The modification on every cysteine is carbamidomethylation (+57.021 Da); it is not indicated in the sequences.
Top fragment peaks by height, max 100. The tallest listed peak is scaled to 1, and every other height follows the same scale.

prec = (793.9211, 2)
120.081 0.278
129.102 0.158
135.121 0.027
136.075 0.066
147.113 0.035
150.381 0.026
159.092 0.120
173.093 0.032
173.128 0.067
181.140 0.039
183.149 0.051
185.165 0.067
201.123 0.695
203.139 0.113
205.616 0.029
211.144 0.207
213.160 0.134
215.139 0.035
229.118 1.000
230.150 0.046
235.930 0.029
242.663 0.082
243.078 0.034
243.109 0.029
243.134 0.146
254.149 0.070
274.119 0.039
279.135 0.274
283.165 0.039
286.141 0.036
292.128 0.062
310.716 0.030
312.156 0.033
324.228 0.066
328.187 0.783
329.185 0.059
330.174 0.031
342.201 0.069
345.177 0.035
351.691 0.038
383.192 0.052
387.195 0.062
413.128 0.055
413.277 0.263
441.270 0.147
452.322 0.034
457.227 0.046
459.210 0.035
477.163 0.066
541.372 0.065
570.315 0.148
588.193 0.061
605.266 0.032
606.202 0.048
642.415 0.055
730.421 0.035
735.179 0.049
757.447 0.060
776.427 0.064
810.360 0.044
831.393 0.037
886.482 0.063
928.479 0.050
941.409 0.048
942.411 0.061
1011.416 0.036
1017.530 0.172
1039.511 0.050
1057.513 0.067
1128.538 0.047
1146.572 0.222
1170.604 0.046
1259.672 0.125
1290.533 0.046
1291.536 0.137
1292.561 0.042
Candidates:
* DIVIEMEDTKPLLA	high
Molecular formula: C70H119N15O24S
Theoretical neutral mass: 1585.8273 Da
Precursor error: +0.2 ppm
Bond coverage: 10 of 13
Protein match: Myoferlin (MYOF, Q9NZM1)
Taxon: Homo sapiens
Measured neutral mass: 1585.828 Da
Order not shown by the fragments: D1-I2, P11-L12, L13-A14
Marked peaks: b2 229.12 | b3 328.19 | a2 201.12 | y4 413.28 | y10 1146.57 | int. PL 211.14 | y9 1017.53 | b5 570.32 | b4 441.27 | int. IE 243.13 | int. IV 213.16 | y2 203.14 | int. VIE 342.20 | int. IV-CO 185.17 | int. PLL 324.23 | int. MEDT 477.16 | y5 541.37 | y8 886.48 | y7 757.45 | y6 642.42 | int. PL-CO 183.15 | int. TK 230.15 | int. IE-CO 215.14 | int. DTK 345.18 | int. KPLL 452.32

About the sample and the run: Taxonomy: Homo sapiens. Conditions of this sample: run type: fraction series; material: primary fibroblasts, quiescent; genotype: mixed 1:1: Atg5 knockout and wild type with vector; method: SILAC 13C6 Arg/Lys heavy (wild type) vs light (Atg5-/-), high-pH fractionation, Q Exactive; silac mix: heavy wild type plus vector, light Atg5-/-; fraction: fraction 2. Fragmentation used: HCD.